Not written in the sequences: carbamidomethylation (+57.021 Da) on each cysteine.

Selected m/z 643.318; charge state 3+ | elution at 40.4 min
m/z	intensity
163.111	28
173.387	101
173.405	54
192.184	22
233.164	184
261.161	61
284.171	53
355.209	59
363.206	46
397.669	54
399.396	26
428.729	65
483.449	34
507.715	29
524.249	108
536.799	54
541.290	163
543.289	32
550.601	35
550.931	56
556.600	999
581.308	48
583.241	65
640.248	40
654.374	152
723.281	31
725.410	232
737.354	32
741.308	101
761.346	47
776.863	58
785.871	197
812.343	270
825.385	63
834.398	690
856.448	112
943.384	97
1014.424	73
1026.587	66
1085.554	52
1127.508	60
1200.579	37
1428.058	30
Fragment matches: 233.164 -> a2 | 261.161 -> b2 | 284.171 -> y2 | 355.209 -> y3 | 363.206 -> y6^2+ | 428.729 -> y7^2+ | 524.249 -> y15^3+ | 541.290 -> y4 | 543.289 -> y10^2+ | 556.600 -> y16^3+ | 654.374 -> y5 | 725.410 -> y6 | 737.354 -> y14^2+ | 776.863 -> y15-H2O^2+ | 785.871 -> y15^2+ | 825.385 -> b8-H2O | 834.398 -> y16^2+ | 856.448 -> y7 | 1085.554 -> y10 | 1200.579 -> y11
Best candidate: LFPPDSAN(+0.98)GTAMALWAHK, probability 98%
Modified residues: deamidation on N8; Molecular formula: C88H130N22O25S; Calculated mass: 1926.9298 Da; Share of listed intensity explained: 71%; Cleavages seen: 11 of 17; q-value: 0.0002; Protein's organism: Ferrimicrobium acidiphilum; Residues whose order the peaks leave open: L1-F2, D5-A7, G9-A11, H17-K18

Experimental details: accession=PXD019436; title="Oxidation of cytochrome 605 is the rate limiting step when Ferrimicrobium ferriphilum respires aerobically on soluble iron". The biological source of the sample is Ferrimicrobium acidiphilum DSM 19497. Experimental condition: run type: fraction series; strain: DSM 19497; material: cells; fraction: basic reverse phase fraction 02. Protease for the digest: trypsin. Recorded with HCD fragmentation (instrument: Orbitrap Fusion).